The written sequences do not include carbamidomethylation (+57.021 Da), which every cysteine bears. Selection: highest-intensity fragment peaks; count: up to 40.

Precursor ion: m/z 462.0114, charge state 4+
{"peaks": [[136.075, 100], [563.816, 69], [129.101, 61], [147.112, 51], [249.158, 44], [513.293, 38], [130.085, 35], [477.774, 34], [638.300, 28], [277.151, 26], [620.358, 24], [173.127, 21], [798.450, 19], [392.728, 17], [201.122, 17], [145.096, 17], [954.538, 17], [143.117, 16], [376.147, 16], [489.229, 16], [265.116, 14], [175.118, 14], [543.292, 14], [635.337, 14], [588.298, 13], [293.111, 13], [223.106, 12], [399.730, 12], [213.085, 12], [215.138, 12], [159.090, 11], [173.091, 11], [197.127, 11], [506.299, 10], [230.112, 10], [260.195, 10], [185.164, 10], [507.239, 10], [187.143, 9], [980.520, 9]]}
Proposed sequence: LYETVITAGVHRASSIK (prob. 0.99)
Modified residues: none | Calculated mass: 1844.0156 Da | Explained intensity: 80% | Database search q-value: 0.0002 | Neutral mass: 1844.016 Da
Annotation: 136.075 -> imm Y, 563.816 -> y11^2+, 129.101 -> y1-H2O, 147.112 -> y1, 249.158 -> a2, 513.293 -> y10^2+, 130.085 -> y1-NH3, 477.774 -> y9^2+, 277.151 -> b2, 620.358 -> y12^2+, 173.127 -> int. TV-CO, 798.450 -> y7, 201.122 -> int. TV, 145.096 -> int. TA-CO, 954.538 -> y9, 489.229 -> b4-H2O, 265.116 -> int. YE-CO, 588.298 -> b5-H2O, 293.111 -> int. YE, 399.730 -> y7^2+, 215.138 -> int. IT, 173.091 -> int. TA, 197.127 -> int. IT-H2O, 230.112 -> int. TAG, 260.195 -> y2, 507.239 -> b4, 187.143 -> int. IT-CO

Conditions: The proteins underwent trypsin digestion. Which instrument and fragmentation? Q Exactive Plus and HCD.